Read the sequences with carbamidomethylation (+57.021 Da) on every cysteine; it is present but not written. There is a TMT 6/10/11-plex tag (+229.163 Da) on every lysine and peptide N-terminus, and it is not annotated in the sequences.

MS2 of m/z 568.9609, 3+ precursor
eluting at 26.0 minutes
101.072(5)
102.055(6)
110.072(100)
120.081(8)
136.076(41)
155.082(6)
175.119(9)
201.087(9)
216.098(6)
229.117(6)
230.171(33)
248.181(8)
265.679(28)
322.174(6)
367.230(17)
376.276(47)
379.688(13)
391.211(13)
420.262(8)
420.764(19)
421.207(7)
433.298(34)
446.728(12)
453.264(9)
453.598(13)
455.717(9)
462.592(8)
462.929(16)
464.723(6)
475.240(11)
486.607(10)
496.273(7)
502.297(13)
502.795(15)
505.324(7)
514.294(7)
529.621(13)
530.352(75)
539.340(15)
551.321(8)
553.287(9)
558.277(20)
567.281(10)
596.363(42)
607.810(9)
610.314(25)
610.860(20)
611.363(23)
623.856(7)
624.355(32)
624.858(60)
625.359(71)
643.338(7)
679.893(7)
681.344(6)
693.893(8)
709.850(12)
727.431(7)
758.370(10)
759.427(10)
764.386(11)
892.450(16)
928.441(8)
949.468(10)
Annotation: [(376.28, "y1"), (539.34, "y2"), (596.36, "y3"), (759.43, "y4"), (367.23, "b1"), (514.29, "b2"), (643.34, "b3"), (322.17, "b3²⁺"), (758.37, "b4"), (379.69, "b4²⁺"), (421.21, "b5-H2O²⁺"), (928.44, "b6-H2O"), (464.72, "b6-H2O²⁺"), (102.06, "imm(E)"), (110.07, "imm(H)"), (120.08, "imm(F)"), (136.08, "imm(Y)"), (230.17, "tag ion")]
Plausible peptides:
  HFEDTSYGYK | very strong
Monoisotopic mass: 1703.8561 Da | Precursor mass error: +2.8 ppm | Measured neutral mass: 1703.861 Da
Probable second peptide in the scan: HEGGPGQGPSVEGLNTPGK, charge 4, m/z 569.81; its peaks: y2 433.30, b2 496.27, y3 530.35, b4 610.31, b6 764.39, b7 892.45, b8 949.47

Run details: The origin of the sample is Rattus norvegicus. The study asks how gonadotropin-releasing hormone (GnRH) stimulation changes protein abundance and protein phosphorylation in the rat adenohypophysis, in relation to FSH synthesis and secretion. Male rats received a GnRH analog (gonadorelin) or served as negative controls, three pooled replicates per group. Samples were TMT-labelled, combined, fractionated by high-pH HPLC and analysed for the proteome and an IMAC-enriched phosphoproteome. Sample details: material: adenohypophysis; multiplexed conditions: negative control and GnRH (gonadorelin) treated. The proteins underwent trypsin digestion. The mass spectrometer used was Q Exactive HF, with HCD as the fragmentation method.